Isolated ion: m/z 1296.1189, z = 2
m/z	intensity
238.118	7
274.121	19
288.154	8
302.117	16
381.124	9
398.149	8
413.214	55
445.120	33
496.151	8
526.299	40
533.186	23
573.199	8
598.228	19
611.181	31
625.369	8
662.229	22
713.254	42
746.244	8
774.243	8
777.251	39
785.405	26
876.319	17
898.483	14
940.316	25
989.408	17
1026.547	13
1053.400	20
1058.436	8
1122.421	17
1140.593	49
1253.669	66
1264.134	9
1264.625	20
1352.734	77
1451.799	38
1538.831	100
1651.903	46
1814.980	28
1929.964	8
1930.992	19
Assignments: 1538.831 y(13); 1352.734 y(11); 1253.669 y(10); 413.214 y(3); 1140.593 y(9); 1651.903 y(14); 713.254 b(6)-CH4SO; 526.299 y(4); 777.251 b(6); 1451.799 y(12); 1814.980 y(15); 785.405 y(6); 940.316 b(7); 533.186 b(4); 662.229 b(5); 1053.400 b(8); 274.121 a(2); 598.228 b(5)-CH4SO; 1122.421 b(9)-H2O; 989.408 b(8)-CH4SO; 876.319 b(7)-CH4SO; 302.117 b(2); 898.483 y(7); 1026.547 y(8); 573.199 internal-PC(cam)AED; 625.369 y(5); 398.149 b(3)-CH4SO; 238.118 b(2)-CH4SO
Peptide matches:
  (cam)-M(ox)PC(cam)AEDYLSVVLNQLC(cam)VLHEK, 0.45
  (cam)-MP(ox)C(cam)AEDYLSVVLNQLC(cam)VLHEK, 0.25
Precursor neutral mass: 2590.223 Da

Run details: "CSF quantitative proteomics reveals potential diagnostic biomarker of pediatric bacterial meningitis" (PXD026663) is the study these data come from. The sample was obtained from Homo sapiens. Sample conditions: material: cerebrospinal fluid. Protein cleavage by trypsin. The mass spectrometer used for acquisition was Q Exactive. The software merged each recognised isotope cluster into one peak at charge 1.